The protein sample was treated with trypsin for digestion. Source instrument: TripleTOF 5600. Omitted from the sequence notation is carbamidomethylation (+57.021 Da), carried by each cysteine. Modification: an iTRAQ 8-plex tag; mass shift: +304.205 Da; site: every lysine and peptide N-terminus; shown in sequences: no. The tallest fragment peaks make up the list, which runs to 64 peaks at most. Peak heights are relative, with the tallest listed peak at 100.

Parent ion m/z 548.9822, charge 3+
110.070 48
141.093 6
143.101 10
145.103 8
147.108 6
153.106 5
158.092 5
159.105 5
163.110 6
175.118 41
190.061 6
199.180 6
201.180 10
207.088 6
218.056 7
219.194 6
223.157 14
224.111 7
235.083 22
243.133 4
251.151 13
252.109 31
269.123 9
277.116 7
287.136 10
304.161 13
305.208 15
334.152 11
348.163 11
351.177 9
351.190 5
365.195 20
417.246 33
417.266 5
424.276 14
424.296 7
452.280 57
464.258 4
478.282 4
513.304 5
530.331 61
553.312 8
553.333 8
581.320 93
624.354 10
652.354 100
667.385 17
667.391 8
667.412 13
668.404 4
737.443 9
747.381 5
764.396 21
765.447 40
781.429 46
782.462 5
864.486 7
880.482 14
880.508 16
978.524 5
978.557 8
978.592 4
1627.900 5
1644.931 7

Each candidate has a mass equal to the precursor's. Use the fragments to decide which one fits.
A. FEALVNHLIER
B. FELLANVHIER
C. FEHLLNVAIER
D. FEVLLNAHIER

A; FEALVNHLIER.

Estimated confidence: 99%
Labelled peaks:
m/z 110.070: imm H
m/z 158.092: y1-NH3
m/z 175.118: y1
m/z 223.157: internal-HL-CO
m/z 243.133: internal-IE
m/z 251.151: internal-HL
m/z 252.109: internal-NH
m/z 287.136: y2-NH3
m/z 304.161: y2
m/z 351.177: internal-VNH
m/z 365.195: internal-NHL
m/z 417.246: y3
m/z 452.280: b1
m/z 464.258: internal-LVNH
m/z 513.304: y4-NH3
m/z 530.331: y4
m/z 553.333: a2
m/z 581.320: b2
m/z 624.354: a3
m/z 652.354: b3
m/z 667.391: y5
m/z 764.396: y6-NH3
m/z 765.447: b4
m/z 781.429: y6
m/z 880.508: y7
m/z 978.557: b6
m/z 1644.931: parent